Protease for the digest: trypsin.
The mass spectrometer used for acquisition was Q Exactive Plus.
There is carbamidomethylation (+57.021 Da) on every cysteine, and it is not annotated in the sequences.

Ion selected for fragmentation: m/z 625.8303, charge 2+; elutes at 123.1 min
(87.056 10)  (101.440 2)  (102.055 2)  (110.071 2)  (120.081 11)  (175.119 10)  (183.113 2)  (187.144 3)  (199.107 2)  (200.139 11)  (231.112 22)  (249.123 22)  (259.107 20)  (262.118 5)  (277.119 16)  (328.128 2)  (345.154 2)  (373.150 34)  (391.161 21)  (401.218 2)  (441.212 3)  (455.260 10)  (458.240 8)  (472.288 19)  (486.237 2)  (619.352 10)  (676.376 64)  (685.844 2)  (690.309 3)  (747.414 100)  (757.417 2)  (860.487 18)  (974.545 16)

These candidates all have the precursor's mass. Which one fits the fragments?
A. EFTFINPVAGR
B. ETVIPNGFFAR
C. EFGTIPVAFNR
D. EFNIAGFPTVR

The answer is D, EFNIAGFPTVR. In terms of matched b and y ions, the counts are 3 for A, 1 for B, 3 for C and 8 for D.

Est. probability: 99%
Identified fragments: 87.056: imm(N); 102.055: a1; 120.081: imm(F); 175.119: y1; 199.107: PT internal; 249.123: a2; 259.107: b2-H2O; 262.118: FN internal; 277.119: b2; 373.150: b3-H2O; 391.161: b3; 455.260: y4-NH3; 472.288: y4; 486.237: b4-H2O; 619.352: y5; 676.376: y6; 747.414: y7; 974.545: y9